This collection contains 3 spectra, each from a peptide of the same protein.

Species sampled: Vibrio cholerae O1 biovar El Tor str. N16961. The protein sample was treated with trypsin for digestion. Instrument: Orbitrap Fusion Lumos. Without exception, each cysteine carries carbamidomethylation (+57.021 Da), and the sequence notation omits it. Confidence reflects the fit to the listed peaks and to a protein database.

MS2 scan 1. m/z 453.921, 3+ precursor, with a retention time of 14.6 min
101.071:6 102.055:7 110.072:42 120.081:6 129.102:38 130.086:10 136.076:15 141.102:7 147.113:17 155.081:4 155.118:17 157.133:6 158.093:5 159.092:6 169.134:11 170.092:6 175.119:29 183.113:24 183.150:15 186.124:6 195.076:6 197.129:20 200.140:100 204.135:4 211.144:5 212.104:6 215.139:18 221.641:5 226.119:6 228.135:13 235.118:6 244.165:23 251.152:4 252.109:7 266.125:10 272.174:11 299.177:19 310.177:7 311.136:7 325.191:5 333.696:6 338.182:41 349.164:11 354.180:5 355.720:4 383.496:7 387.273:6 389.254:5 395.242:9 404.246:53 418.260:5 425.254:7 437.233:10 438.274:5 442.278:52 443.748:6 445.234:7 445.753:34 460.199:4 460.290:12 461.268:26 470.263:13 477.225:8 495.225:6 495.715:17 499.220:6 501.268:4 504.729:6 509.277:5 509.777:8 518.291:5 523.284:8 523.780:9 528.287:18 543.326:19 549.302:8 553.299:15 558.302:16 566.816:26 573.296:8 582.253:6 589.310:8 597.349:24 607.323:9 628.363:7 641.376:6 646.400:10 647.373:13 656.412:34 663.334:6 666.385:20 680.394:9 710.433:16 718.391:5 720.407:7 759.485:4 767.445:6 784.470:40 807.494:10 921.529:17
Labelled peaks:
175.12	y1 +R
442.28	y4 +PVA
221.64	y4^2
543.33	y5 +T
656.41	y6 +L
784.47	y7 +Q
921.53	y8 +H
461.27	y8^2
518.29	y9^2 +N
566.82	y10^2 +P
228.14	b2 +NL
325.19	b3 +P
158.09	y1-NH3
425.25	y4-NH3
767.45	y7-NH3
509.78	y9-NH3^2
558.30	y10-NH3^2
200.14	a2
349.16	int. PNH
477.23	int. PNHQ
101.07	imm. Q
110.07	imm. H
Proposed sequence: NLPNHQLTPVAR
ID confidence: secure
Could also be: none
Likely co-fragmented peptide: WLHPEPK/2 at m/z 453.75, with y1 147.11, y2 244.17, b3 437.23, y4 470.26, y5 607.32, y6 720.41

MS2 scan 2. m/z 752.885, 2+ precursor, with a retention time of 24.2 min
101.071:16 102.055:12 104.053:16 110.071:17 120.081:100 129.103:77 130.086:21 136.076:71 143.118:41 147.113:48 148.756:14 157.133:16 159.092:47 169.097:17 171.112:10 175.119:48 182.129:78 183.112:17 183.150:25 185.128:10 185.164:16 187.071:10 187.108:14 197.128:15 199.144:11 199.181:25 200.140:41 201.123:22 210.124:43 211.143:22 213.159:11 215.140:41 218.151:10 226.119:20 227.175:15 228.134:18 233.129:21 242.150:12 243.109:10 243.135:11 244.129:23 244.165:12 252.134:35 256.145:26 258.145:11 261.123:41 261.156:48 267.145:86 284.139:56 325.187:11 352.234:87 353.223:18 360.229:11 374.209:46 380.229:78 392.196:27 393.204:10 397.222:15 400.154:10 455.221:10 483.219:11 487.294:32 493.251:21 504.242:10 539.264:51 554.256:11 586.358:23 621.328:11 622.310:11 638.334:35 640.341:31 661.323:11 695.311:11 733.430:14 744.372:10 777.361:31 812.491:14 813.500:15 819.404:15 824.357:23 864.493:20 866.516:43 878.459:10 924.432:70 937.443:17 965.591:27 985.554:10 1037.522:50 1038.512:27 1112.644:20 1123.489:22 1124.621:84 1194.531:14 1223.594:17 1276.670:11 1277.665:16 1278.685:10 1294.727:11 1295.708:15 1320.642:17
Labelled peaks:
175.12	y1 +R
777.36	y6
924.43	y7 +F
1037.52	y8 +I
1223.59	y9 +W
1320.64	y10 +P
185.13	b2 +AI
157.13	a2
744.37	p-NH3^2
101.07	imm. Q
120.08	imm. F
159.09	imm. W
Proposed sequence: AIPWIFSWSQNR
ID confidence: secure
Could also be: none

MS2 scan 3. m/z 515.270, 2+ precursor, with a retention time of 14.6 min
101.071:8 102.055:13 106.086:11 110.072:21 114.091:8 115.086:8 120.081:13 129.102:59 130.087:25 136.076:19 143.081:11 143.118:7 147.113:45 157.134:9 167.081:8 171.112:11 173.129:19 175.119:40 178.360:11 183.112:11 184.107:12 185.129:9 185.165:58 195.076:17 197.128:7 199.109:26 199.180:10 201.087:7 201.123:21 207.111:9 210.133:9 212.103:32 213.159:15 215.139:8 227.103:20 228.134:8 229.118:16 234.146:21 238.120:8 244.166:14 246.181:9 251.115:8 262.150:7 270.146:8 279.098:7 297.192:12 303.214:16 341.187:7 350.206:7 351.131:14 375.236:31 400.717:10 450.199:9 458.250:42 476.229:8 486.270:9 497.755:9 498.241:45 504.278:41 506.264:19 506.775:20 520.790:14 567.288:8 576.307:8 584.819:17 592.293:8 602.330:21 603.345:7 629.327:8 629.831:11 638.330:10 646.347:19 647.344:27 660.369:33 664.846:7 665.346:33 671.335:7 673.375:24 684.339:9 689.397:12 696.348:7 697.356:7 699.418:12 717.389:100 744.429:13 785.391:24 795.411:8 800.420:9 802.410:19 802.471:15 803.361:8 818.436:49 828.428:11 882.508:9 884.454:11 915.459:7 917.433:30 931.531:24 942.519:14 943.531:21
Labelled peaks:
175.12	y1 +R
375.24	y3 +SL
504.28	y4 +E
603.35	y5 +V
660.37	y6 +G
717.39	y7 +G
818.44	y8 +T
458.25	y9^2 +P
212.10	b2 +NP
486.27	y4-H2O
800.42	y8-H2O
400.72	y8-H2O^2
195.08	b2-NH3
184.11	a2
506.26	p-H2O^2
102.06	imm. E
Proposed sequence: NPTGGVESLR
ID confidence: secure
Could also be: none

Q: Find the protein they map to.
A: Phosphoenolpyruvate carboxylase (ppc, Q9KNT4).

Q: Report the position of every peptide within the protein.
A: NLPNHQLTPVAR (62-73), NPTGGVESLR (701-710), AIPWIFSWSQNR (711-722).

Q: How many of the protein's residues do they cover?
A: The sequence coverage is 34 of 876 residues, equal to 4%.